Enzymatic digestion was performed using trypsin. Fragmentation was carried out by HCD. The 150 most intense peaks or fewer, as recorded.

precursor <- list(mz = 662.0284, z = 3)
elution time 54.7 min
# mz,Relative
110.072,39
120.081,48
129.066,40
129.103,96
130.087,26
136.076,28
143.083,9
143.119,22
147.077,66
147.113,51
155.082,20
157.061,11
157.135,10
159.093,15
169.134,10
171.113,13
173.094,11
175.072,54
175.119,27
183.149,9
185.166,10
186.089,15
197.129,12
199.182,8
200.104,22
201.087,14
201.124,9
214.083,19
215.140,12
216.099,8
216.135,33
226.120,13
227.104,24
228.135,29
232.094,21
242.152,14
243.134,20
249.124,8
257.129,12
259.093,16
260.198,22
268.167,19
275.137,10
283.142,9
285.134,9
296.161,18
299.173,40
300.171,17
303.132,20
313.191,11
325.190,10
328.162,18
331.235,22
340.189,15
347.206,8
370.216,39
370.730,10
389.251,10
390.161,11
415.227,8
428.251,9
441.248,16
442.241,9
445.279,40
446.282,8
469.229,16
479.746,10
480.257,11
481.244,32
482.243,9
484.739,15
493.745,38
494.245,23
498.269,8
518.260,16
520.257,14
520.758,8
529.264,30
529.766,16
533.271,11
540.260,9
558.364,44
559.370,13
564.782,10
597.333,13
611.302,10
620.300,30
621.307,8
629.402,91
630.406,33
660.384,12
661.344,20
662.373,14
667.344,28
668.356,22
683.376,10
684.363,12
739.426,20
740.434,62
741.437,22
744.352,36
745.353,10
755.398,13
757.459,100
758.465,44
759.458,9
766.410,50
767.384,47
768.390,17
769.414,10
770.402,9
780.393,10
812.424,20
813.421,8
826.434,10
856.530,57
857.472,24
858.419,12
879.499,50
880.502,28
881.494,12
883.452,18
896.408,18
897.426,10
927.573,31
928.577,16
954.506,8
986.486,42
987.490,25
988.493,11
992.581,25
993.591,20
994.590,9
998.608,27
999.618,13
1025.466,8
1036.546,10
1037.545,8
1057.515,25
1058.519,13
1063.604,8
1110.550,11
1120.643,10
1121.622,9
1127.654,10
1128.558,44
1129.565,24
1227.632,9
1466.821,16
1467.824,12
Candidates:
1. SSGASKPEIEAAVQALNALK | 0.99
Calculated monoisotopic mass: 1983.0637 Da | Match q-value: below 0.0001 | Precursor neutral mass: 1983.063 Da | Order not fixed by the main ion series: P7-E8
Fragment annotation: 129.066 (internal-GA), 129.103 (y1-H2O), 130.087 (y1-NH3), 143.083 (internal-AA), 143.119 (internal-AV-CO), 147.077 (a2), 147.113 (y1), 157.061 (b2-H2O), 171.113 (internal-AV), 173.094 (internal-EA-CO), 175.072 (b2), 186.089 (internal-NA), 200.104 (internal-QA), 201.087 (internal-EA), 214.083 (b3-H2O), 215.140 (internal-EI-CO), 216.099 (internal-SGA), 216.135 (internal-SK), 227.104 (internal-PE), 228.135 (internal-VQ), 232.094 (b3), 242.152 (internal-AAV), 243.134 (internal-EI), 260.198 (y2), 275.137 (a4), 299.173 (internal-AVQ), 303.132 (b4), 313.191 (internal-SKP), 331.235 (y3), 340.189 (internal-PEI), 390.161 (b5), 428.251 (y4-NH3), 445.279 (y4), 446.282 (y4 iso1), 469.229 (internal-PEIE), 484.739 (b10-H2O^2+), 493.745 (b10^2+), 494.245 (b10^2+ iso1), 518.260 (b6), 520.257 (b11-H2O^2+), 520.758 (b11-H2O^2+ iso1), 529.264 (b11^2+), 529.766 (b11^2+ iso1), 558.364 (y5), 559.370 (y5 iso1), 564.782 (b12^2+), 611.302 (internal-PEIEAA), 629.402 (y6), 630.406 (y6 iso1), 740.434 (y7-NH3), 741.437 (y7-NH3 iso1), 744.352 (b8), 745.353 (b8 iso1), 757.459 (y7), 758.465 (y7 iso1), 770.402 (b16^2+), 856.530 (y8), 927.573 (y9), 928.577 (y9 iso1), 986.486 (b10), 987.490 (b10 iso1), 988.493 (b10 iso2), 998.608 (y10), 999.618 (y10 iso1), 1057.515 (b11), 1058.519 (b11 iso1), 1110.550 (b12-H2O), 1127.654 (y11), 1128.558 (b12), 1129.565 (b12 iso1), 1227.632 (b13), 1466.821 (y14), 1467.824 (y14 iso1)